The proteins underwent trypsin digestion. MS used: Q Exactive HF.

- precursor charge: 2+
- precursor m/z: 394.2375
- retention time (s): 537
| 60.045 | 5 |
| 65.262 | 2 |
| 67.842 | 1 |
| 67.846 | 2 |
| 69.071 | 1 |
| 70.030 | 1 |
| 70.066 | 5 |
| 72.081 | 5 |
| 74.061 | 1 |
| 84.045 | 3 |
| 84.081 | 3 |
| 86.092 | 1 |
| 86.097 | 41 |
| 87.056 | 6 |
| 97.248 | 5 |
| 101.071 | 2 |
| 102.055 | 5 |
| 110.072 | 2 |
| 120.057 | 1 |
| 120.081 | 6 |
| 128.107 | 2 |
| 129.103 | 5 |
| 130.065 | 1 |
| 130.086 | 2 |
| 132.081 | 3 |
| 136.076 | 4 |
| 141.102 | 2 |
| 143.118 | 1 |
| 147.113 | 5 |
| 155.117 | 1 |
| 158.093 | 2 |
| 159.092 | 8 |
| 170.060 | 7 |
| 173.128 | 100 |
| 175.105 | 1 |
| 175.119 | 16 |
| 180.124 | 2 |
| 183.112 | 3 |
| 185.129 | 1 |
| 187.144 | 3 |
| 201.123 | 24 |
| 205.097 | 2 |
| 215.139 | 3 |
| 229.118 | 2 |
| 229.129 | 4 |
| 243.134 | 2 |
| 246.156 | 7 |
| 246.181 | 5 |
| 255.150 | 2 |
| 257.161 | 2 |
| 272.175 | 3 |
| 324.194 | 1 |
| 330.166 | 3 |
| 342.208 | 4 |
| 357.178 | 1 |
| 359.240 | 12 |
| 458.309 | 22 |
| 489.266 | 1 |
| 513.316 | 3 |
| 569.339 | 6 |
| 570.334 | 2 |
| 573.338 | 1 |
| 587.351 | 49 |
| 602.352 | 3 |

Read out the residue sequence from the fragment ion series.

Precursor at m/z 394.2375 and 2+, hence neutral mass 786.460 Da.

The y ions, taken from the C-terminus, build up from water plus a proton (19.018):
y1 175.119: +156.101 = R
y2 246.156: +71.037 = A
y3 359.240: +113.084 = L/I
y4 458.309: +99.069 = V
y5 587.351: +129.042 = E
MH+ minus the last y ion: 200.12 = a gap that could be L/I + S, or T + V

Here is the b series, read from the N-terminus and starting from a proton (1.007):
b2 201.123: +200.116 = a gap that could be L/I + S, or T + V
b3 330.166: +129.043 = E

That gives [200.116 Da]EVLAR; these steps do not settle the rest. I and L are not distinguished.

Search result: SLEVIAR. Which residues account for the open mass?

200.116 = SL (calculated 200.116)
Its calculated mass is 786.460 Da, and the precursor gives 786.460.

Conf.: near certain
Fragment annotation:
  175.119 y1
  246.156 y2
  359.240 y3
  458.309 y4
  587.351 y5
  201.123 b2
  330.166 b3
  158.093 y1-NH3
  229.129 y2-NH3
  569.339 y5-H2O
  183.112 b2-H2O
  60.045 a1
  173.128 a2
  185.129 int. IA
  215.139 int. LE-CO
  229.118 int. EV
  243.134 int. LE
  72.081 imm. V
  84.045 imm. E-H2O
  86.097 imm. L/I
  102.055 imm. E